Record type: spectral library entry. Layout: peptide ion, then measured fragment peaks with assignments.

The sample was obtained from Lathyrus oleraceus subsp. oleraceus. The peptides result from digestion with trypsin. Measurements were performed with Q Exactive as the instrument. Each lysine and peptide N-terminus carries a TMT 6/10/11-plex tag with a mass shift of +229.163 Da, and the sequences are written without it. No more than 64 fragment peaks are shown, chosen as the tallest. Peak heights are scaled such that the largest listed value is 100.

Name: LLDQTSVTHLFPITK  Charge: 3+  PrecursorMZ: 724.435
110.072 / 96 imm H
120.081 / 4 imm F
159.113 / 3
167.093 / 3
173.150 / 2
183.149 / 7 int. PI-CO
193.109 / 3
195.088 / 2
201.123 / 3 int. VT
211.119 / 8 int. TH-CO
211.144 / 3 int. PI
217.134 / 2
223.155 / 8 int. HL-CO
230.170 / 40 tag ion
239.114 / 9 int. TH
251.150 / 7 int. HL
253.249 / 48
255.255 / 47
257.262 / 35
259.269 / 20
270.145 / 3 int. TSV-H2O
288.156 / 2 int. TSV
312.191 / 3 int. PIT
315.259 / 6 a1
343.254 / 15 b1
352.198 / 7 int. THL
376.276 / 30 y1
380.208 / 8
456.339 / 14 b2
477.324 / 52 y2
489.360 / 2
571.365 / 50 b3
588.393 / 7
590.408 / 15 y3
643.434 / 2
669.448 / 2 y4-H2O
671.426 / 3 a4
686.459 / 2
687.460 / 100 y4
699.424 / 29 b4
756.447 / 3
772.478 / 3 a5
782.461 / 18 b5-H2O
800.471 / 29 b5
834.529 / 36 y5
843.475 / 4
851.485 / 22
859.508 / 7 a6
869.493 / 49 b6-H2O
887.504 / 48 b6
940.569 / 2
947.616 / 7 y6
958.577 / 11 a7
968.561 / 19 b7-H2O
986.572 / 28 b7
1043.595 / 13
1051.598 / 2
1059.625 / 3 a8
1069.610 / 47 b8-H2O
1087.621 / 63 b8
1178.674 / 5
1196.680 / 6 a9
1206.670 / 11 b9-H2O
1224.679 / 9 b9
Probability: 99%

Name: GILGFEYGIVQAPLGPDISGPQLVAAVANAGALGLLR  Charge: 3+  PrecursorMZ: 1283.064
115.087 / 5
136.076 / 12 imm Y
155.081 / 6 int. GP
175.119 / 13 y1
183.149 / 10 int. PL-CO
211.144 / 5 int. PL
213.087 / 11 int. PD
224.103 / 4
226.119 / 20 int. PQ
228.134 / 6 int. VQ
230.170 / 10 tag ion
242.150 / 3 int. QL
253.248 / 13
255.253 / 8
257.263 / 6
268.166 / 6 int. PLG
270.108 / 11 int. GPD
271.176 / 5 y2-NH3
283.140 / 5 int. GPQ
287.192 / 8 b1
339.203 / 9 int. PQL
355.198 / 6 int. ISGP
372.281 / 11 a2
383.192 / 5 int. LGPD
396.224 / 3 int. VQAP
400.276 / 24 b2
434.239 / 11
458.308 / 10 y4
462.235 / 4
470.224 / 3 int. PDISG
480.246 / 16 int. PLGPD
513.360 / 21 b3
565.335 / 9
570.382 / 23 b4
689.455 / 11 a5
699.453 / 8 y7
717.450 / 22 b5
770.487 / 6 y8
818.496 / 8 a6
846.492 / 55 b6
884.529 / 9 y9
933.445 / 5
955.567 / 31 y10
981.566 / 10 a7
1009.557 / 28 b7
1054.639 / 18 y11
1066.579 / 100 b8
1125.672 / 20 y12
1151.673 / 18 a9
1179.665 / 44 b9
1196.714 / 40 y13
1197.582 / 3
1278.726 / 20 b10
1280.752 / 5
1295.782 / 34 y14
1406.791 / 17 b11
1408.863 / 8 y15
1477.822 / 12 b12
1633.981 / 9 y17
1691.002 / 9 y18
1778.017 / 7 y19
2542.741 / 4
2595.434 / 6
2653.630 / 6
Probability: 99%

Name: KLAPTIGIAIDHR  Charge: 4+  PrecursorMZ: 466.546
110.072 / 9 imm H
143.118 / 7 int. IG-CO
156.077 / 2
157.108 / 2 y1-H2O
157.133 / 5
158.092 / 3 y1-NH3
171.113 / 5 int. IG
175.119 / 24 y1
199.107 / 2 int. PT
225.098 / 2 int. DH-CO
230.170 / 8 tag ion
252.145 / 3
253.093 / 5 int. DH
253.248 / 22
255.251 / 14
257.260 / 8
259.267 / 4
270.648 / 2 y4^2
277.141 / 3
278.125 / 2
294.167 / 6 y2-H2O
295.151 / 5 y2-NH3
308.552 / 3
312.177 / 70 y2
350.268 / 2
385.776 / 3
410.177 / 2 y3-NH3
427.205 / 7 y3
432.307 / 2
470.829 / 2
484.825 / 3
540.289 / 6 y4
545.397 / 2
559.431 / 7 a1
569.880 / 2
587.428 / 17 b1
611.325 / 20 y5
616.426 / 3
672.516 / 17 a2
700.513 / 28 b2
724.409 / 2 y6
727.560 / 3
743.555 / 25 a3
771.551 / 100 b3
781.431 / 6 y7
824.612 / 5
840.606 / 2 a4
868.602 / 12 b4
897.626 / 2
925.619 / 19
941.657 / 42 a5
951.643 / 29 b5-H2O
968.661 / 2
969.651 / 96 b5
984.636 / 2
1010.711 / 2
1036.727 / 4
1038.707 / 2
1054.738 / 17 a6
1064.722 / 3 b6-H2O
1082.732 / 16 b6
1095.768 / 5
1139.755 / 45 b7
1224.845 / 2
Probability: 99%

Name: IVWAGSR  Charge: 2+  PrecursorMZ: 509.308
110.071 / 26
112.087 / 3 imm R-NH3
115.087 / 4
116.071 / 4
120.081 / 7
136.076 / 3
159.092 / 10 imm W
173.150 / 4
175.119 / 22 y1
176.160 / 3
186.153 / 8
188.160 / 5
212.115 / 3
230.170 / 100 tag ion
245.125 / 5 y2-NH3
247.197 / 4
248.181 / 18
251.248 / 78
253.254 / 69
255.248 / 65
255.261 / 62
257.255 / 60
257.268 / 49
258.124 / 3
258.160 / 4
259.262 / 45
259.274 / 43
273.212 / 4
286.155 / 7
288.204 / 4
301.244 / 4
302.145 / 8 y3-NH3
313.244 / 4
315.177 / 17
315.259 / 24 a1
343.254 / 30 b1
349.305 / 5
373.183 / 4 y4-NH3
376.276 / 14
390.210 / 6 y4
395.262 / 3
398.573 / 3
442.323 / 31 b2
488.578 / 3
491.304 / 5
492.399 / 3
514.786 / 3
537.799 / 4
559.263 / 5 y5-NH3
570.382 / 5
576.288 / 7 y5
618.404 / 3
628.398 / 15 b3
661.982 / 5
675.357 / 16 y6
699.442 / 5 b4
756.460 / 9 b5
788.443 / 8
842.469 / 5
859.474 / 15
861.483 / 12
863.486 / 28
993.747 / 5
1017.607 / 28 parent
Probability: 99%

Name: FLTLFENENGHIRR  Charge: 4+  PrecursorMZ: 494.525
110.072 / 25 imm H
112.087 / 6 imm R-NH3
120.081 / 100 imm F
136.076 / 8
158.092 / 3 y1-NH3
173.150 / 3
175.119 / 30 y1
186.091 / 3
195.088 / 4 int. GH
226.082 / 9
230.170 / 57 tag ion
233.165 / 3
248.180 / 4
249.123 / 10 int. FE-CO
253.165 / 3
253.245 / 33
255.256 / 31
257.171 / 4
257.262 / 27
259.269 / 25
271.187 / 4
277.119 / 7 int. FE
288.203 / 3
301.243 / 7
314.193 / 5 y2-NH3
315.259 / 3
319.695 / 5 y5^2
329.239 / 5
343.255 / 5
349.244 / 15 a1
368.205 / 4 y6-NH3^2
376.275 / 21
377.239 / 65 b1
423.636 / 3
427.278 / 9 y3-NH3
442.323 / 6
462.328 / 13 a2
472.228 / 3
474.294 / 4
489.749 / 4 y8-NH3^2
490.323 / 47 b2
496.818 / 3
498.763 / 5
515.107 / 3
545.263 / 3
547.344 / 15
563.375 / 10 a3
564.340 / 5 y4-NH3
573.359 / 43 b3-H2O
580.367 / 5
589.338 / 4
591.370 / 57 b3
621.357 / 10 y5-NH3
663.328 / 4
686.446 / 7 b4-H2O
692.396 / 5
704.453 / 21 b4
735.401 / 6 y6-NH3
752.425 / 14 y6
995.515 / 19 y8
1106.545 / 20 y9-H2O
1124.556 / 19 y9
1271.623 / 16 y10
1312.823 / 6
Probability: 99%